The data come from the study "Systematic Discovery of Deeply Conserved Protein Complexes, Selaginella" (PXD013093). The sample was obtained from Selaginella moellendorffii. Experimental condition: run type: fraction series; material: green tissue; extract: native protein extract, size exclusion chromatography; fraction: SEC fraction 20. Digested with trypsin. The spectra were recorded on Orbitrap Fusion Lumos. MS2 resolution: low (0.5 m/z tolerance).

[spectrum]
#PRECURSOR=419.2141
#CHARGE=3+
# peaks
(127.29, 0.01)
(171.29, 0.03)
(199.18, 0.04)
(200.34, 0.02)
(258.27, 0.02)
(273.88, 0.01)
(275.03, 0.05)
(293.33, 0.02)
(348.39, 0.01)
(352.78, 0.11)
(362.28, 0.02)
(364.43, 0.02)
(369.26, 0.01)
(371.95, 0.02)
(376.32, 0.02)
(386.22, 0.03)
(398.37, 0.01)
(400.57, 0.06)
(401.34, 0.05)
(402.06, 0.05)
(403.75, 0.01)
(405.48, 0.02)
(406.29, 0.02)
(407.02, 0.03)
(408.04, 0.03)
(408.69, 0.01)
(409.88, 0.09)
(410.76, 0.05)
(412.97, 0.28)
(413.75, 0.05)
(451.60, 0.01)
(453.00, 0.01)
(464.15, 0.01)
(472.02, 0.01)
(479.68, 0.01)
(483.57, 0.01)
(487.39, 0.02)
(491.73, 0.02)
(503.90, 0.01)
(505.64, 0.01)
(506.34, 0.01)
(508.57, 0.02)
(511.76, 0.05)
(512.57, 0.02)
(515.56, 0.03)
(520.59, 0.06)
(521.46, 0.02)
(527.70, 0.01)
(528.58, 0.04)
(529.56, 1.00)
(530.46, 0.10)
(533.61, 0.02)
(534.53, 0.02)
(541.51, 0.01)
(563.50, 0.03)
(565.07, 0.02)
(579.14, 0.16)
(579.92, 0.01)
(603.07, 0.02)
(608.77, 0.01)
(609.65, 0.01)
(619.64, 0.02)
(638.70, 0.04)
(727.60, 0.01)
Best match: VVDNTPDDPRK 0.80
Measured neutral mass: 1254.620 Da
What each peak is: {"y3": 400.57, "y4": 515.56, "y6++": 364.43, "y10++": 579.14, "a2": 171.29, "y9++ or b5": 529.56}